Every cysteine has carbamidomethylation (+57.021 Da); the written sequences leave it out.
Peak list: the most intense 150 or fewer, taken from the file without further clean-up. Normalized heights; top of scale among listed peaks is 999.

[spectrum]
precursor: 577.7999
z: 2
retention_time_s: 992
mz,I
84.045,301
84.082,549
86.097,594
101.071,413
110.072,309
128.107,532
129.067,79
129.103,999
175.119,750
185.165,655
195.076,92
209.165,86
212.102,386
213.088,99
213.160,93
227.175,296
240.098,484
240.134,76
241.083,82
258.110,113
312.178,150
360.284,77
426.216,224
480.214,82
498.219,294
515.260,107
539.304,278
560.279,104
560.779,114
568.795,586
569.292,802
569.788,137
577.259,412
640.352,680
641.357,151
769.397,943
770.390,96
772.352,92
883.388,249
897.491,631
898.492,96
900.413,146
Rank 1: QEKETLNHR (prob. 0.99)
Mods: none
Theoretical neutral mass: 1153.5840 Da
Precursor error: +1.1 ppm
Explained intensity: 63%
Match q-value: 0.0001
Order not shown by the fragments: Q1-E2
Ion assignments: 84.045 imm E-H2O; 84.082 imm K-NH3; 86.097 imm L/I; 101.071 a1; 110.072 imm H; 175.119 y1; 240.098 b2-H2O; 241.083 b2-NH3; 258.110 b2; 312.178 y2; 426.216 y3; 498.219 b4-NH3; 539.304 y4; 568.795 p-H2O^2; 569.292 p-NH3^2; 640.352 y5; 641.357 y5 iso1; 769.397 y6; 897.491 y7; 898.492 y7 iso1

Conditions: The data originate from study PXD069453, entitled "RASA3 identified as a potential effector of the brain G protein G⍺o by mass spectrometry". Sample from Mus musculus. Experimental condition: material: whole brain lysate immunoprecipitate; treatment: anti-Gαo IP, GTPγS; dose: 100 µM nucleotide; extract: gel plug in-gel tryptic digest. Protease used: trypsin. Source instrument: Q Exactive Plus.